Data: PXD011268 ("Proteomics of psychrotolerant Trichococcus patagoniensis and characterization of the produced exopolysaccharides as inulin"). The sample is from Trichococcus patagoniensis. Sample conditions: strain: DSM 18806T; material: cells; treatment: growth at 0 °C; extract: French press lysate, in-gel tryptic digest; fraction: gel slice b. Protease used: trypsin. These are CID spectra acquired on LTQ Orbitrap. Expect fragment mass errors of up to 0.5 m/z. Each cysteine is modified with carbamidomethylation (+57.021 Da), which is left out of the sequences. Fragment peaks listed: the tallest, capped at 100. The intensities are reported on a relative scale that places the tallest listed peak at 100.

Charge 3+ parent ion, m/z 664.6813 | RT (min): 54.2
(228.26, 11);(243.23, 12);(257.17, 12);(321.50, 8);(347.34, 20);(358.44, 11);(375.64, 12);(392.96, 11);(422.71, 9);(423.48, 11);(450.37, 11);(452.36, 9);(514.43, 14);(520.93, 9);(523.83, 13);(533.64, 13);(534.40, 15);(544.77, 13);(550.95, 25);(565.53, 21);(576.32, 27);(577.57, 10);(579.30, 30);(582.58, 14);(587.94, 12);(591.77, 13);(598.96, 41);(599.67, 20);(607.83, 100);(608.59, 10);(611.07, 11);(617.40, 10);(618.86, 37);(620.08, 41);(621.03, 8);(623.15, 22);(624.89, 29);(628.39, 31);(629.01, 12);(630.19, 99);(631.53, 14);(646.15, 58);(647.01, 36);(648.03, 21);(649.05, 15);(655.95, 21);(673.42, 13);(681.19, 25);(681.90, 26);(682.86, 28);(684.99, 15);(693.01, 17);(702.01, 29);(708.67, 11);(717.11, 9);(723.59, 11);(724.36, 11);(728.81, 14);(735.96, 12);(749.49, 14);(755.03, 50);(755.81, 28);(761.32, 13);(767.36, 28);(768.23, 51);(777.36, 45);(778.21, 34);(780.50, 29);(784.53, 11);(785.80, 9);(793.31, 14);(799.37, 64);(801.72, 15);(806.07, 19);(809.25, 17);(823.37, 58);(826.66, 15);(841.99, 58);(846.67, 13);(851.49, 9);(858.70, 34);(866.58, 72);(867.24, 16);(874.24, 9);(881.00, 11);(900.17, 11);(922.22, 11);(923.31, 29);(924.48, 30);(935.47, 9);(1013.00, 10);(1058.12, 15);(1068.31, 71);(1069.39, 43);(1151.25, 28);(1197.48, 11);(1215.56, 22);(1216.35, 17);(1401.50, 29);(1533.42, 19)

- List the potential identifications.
  1. IFYLAM(ox)SPEFFGIIAEK: 99%

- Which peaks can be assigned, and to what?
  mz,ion
618.86,y11^2
630.19,y6
681.90,b11^2
693.01,y12^2
755.03,b6
777.36,y7
823.37,b14^2
858.70,b15^2
866.58,y15^2
923.31,b16^2
924.48,y8
1068.31,b9
1069.39,b9+i
1215.56,b10

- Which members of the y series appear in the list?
  y6, y7, y8, y11, y12 and y15.

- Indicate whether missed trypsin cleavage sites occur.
  There are none.